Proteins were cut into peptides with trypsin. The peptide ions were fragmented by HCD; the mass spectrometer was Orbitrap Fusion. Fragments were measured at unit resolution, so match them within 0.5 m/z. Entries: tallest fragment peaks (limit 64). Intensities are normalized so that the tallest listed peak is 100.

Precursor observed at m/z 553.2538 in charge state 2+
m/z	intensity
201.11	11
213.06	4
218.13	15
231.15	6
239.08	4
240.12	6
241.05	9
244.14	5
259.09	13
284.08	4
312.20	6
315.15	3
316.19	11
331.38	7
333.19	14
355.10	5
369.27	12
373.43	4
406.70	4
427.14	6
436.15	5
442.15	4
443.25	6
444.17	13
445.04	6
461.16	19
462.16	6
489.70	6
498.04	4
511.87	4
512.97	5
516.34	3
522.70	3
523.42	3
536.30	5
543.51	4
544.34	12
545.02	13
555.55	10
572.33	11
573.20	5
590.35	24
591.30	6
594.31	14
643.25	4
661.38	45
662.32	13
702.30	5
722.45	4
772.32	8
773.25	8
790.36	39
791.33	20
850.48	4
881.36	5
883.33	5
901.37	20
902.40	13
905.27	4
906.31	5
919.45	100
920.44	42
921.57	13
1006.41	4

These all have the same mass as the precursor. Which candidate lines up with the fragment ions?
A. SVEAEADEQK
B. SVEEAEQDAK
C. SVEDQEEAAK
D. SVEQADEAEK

B, namely SVEEAEQDAK.

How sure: 99%
Marked peaks: 201.11 -> y2-17; 218.13 -> y2; 315.15 -> y3-18; 316.19 -> b3; 333.19 -> y3; 427.14 -> b4-18; 443.25 -> y4-18; 444.17 -> y4-17; 461.16 -> y4; 462.16 -> y4+i; 516.34 -> b5; 544.34 -> prec-18^2; 572.33 -> y5-18; 590.35 -> y5; 591.30 -> y5+i; 643.25 -> y6-18; 661.38 -> y6; 662.32 -> y6+i; 772.32 -> y7-18; 790.36 -> y7; 791.33 -> y7+i; 901.37 -> y8-18; 919.45 -> y8; 920.44 -> y8+i